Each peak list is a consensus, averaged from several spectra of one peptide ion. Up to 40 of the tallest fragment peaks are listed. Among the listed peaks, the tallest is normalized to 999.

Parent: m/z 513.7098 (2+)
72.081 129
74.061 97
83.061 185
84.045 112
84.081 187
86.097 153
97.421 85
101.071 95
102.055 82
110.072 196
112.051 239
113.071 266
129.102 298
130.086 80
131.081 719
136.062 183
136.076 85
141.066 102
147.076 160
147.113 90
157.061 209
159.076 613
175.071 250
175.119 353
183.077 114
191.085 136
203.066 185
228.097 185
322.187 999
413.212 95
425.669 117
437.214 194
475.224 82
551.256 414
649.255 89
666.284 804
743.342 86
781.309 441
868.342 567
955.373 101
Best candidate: ASSDN[+0.9840]NDFR
Confidence: strong, 90%
Runners-up: ASSDNN[+0.9840]DFR, very weak, 10%
The peaks do not settle the modification site.
Chemical formula: C40H59N13O19
Monoisotopic mass: 1025.4050 Da
Share of listed intensity explained: 68%
Species: Escherichia coli
Residues whose order the peaks leave open: none
Ions assigned, taking the likeliest candidate: 175.119: y1, 322.187: y2, 437.214: y3, 551.256: y4, 666.284: y5, 781.309: y6, 868.342: y7, 955.373: y8, 159.076: b2, 649.255: y5-NH3, 425.669: y7-H2O^2+, 141.066: b2-H2O, 228.097: b3-H2O, 131.081: a2, 147.076: internal SS-CO, 157.061: internal SS-H2O, 175.071: internal SS, 203.066: internal SD

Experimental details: Taxonomy: Escherichia coli. The data were collected using HCD fragmentation.